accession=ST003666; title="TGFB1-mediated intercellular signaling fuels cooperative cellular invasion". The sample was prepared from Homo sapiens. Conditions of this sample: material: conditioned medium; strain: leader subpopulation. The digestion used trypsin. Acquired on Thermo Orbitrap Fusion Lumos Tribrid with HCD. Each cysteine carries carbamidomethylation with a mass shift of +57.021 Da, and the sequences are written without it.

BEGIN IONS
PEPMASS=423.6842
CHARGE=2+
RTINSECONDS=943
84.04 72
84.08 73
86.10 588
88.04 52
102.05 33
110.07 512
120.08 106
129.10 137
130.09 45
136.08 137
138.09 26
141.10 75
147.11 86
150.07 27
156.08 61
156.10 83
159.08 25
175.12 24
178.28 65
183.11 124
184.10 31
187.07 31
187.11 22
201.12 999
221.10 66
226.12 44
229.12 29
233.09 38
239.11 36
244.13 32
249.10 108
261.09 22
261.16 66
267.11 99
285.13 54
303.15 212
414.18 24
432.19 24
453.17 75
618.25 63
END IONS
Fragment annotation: none made
Interpretation: unidentified
Neutral mass: 845.354 Da